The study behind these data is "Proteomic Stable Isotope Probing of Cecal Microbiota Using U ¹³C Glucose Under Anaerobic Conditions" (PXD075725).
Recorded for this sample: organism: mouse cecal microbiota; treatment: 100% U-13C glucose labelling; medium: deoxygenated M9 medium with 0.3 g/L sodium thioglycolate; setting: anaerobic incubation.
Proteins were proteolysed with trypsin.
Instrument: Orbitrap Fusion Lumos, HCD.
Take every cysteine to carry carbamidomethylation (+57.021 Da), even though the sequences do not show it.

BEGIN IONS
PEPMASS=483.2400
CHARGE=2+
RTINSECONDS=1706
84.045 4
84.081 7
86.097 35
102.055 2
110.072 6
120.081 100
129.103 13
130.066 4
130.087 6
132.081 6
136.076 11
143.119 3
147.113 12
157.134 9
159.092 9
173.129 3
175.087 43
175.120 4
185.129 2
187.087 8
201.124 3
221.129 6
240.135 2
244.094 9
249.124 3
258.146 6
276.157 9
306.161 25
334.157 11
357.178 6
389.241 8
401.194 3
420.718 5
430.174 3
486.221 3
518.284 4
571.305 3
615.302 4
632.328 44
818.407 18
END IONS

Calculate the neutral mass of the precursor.
It comes to 964.465 Da, via (m/z − 1.00728) × 2.

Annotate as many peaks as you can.
147.11 y_1 | 276.16 y_2 | 389.24 y_3 | 518.28 y_4 | 632.33 y_5 | 818.41 y_6 | 334.16 b_2 | 129.10 y_1-H2O | 130.09 y_1-NH3 | 258.15 y_2-H2O | 615.30 y_5-NH3 | 401.19 y_6-NH3^2 | 306.16 a_2 | 244.09 int NE | 357.18 int NEI | 430.17 int WNE | 486.22 int NEIE | 84.05 E-H2O immonium | 84.08 K-NH3 immonium | 86.10 L/I immonium | 102.06 E immonium | 120.08 F immonium | 159.09 W immonium

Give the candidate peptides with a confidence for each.
FWNEIEK, probability 0.99

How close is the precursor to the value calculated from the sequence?
Computed m/z 483.2400, giving 0.0 ppm error.

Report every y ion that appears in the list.
y1, y2, y3, y4, y5 and y6.